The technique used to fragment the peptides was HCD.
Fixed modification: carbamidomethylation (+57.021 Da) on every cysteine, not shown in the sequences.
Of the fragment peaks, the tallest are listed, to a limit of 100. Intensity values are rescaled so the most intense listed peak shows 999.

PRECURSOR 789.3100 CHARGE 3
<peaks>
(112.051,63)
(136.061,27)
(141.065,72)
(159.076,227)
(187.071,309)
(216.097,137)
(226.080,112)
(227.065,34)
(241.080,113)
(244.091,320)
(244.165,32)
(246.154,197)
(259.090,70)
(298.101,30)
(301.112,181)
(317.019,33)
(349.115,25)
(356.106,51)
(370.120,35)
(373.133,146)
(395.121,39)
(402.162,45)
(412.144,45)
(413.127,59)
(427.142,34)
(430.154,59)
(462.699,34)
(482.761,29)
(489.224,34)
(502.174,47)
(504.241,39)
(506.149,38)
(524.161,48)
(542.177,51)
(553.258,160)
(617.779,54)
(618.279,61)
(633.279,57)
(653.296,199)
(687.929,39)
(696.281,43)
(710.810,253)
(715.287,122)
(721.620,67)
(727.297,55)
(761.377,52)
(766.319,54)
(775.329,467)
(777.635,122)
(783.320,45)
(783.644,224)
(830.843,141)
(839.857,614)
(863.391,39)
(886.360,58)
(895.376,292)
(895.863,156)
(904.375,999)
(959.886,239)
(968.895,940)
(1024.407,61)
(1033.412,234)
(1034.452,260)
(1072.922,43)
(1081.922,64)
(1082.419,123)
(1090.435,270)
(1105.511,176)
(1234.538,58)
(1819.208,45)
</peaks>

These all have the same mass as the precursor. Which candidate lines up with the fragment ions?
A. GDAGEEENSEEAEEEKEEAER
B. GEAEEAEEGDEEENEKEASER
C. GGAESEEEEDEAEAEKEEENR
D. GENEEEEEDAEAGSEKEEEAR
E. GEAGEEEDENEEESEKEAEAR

Candidate D.

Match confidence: 0.90
Peaks accounted for: {"y2": 246.154, "y4": 504.241, "y5": 633.279, "y6": 761.377, "y8²⁺": 489.224, "y10": 1105.511, "y10²⁺": 553.258, "y11": 1234.538, "y11²⁺": 617.779, "y12²⁺": 653.296, "y13²⁺": 710.810, "y14²⁺": 775.329, "y15²⁺": 839.857, "y16²⁺": 904.375, "y17²⁺": 968.895, "y18²⁺": 1033.412, "y19²⁺": 1090.435, "y19³⁺": 727.297, "b2": 187.071, "b3": 301.112, "b4": 430.154, "y14-H2O²⁺": 766.319, "y15-H2O²⁺": 830.843, "y16-H2O²⁺": 895.376, "y16-NH3²⁺": 895.863, "y17-H2O²⁺": 959.886, "y18-H2O²⁺": 1024.407, "y19-NH3²⁺": 1081.922, "b4-H2O": 412.144, "b4-NH3": 413.127, "b5-NH3": 542.177, "a2": 159.076, "a4": 402.162, "precursor-H2O³⁺": 783.320, "precursor-NH3³⁺": 783.644, "int. AGS": 216.097, "int. EN-H2O": 226.080, "int. EE-H2O": 241.080, "int. EN": 244.091, "int. EE": 259.090, "int. ENE": 373.133, "int. ENEE": 502.174, "y11²⁺ 13C": 618.279, "y19-NH3²⁺ 13C": 1082.419}